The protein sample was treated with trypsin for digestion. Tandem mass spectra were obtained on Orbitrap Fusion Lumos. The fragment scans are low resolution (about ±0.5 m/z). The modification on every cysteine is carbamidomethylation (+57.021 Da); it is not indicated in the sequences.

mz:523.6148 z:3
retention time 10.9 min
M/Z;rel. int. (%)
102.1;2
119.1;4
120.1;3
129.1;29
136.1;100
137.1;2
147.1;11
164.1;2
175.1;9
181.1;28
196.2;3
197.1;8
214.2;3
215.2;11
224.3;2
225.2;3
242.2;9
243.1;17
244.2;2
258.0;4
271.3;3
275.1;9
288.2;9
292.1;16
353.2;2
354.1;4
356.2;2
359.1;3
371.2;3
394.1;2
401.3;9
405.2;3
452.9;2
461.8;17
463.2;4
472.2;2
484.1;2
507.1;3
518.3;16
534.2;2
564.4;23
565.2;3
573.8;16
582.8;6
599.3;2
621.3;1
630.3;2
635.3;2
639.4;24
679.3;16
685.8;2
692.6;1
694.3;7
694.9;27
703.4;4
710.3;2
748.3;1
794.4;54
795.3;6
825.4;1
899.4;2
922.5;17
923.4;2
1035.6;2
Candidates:
1. YQLELKDDYIIR | secure
Monoisotopic mass: 1567.8246 Da | Precursor mass error: -1.3 ppm | Bonds covered: 11 of 11 | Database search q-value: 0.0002 | Precursor neutral mass: 1567.823 Da | Order taken from the database: none
Labelled peaks:
175.1 → y1
288.2 → y2
401.3 → y3
564.4 → y4
679.3 → y5
794.4 → y6
922.5 → y7
461.8 → y7++
1035.6 → y8
518.3 → y8++
582.8 → y9++
639.4 → y10++
703.4 → y11++
292.1 → b2
405.2 → b3
534.2 → b4
271.3 → y2-NH3
573.8 → y9-H2O++
275.1 → b2-NH3
136.1 → immonium Y
565.2 → y4 isotope
795.3 → y6 isotope
923.4 → y7 isotope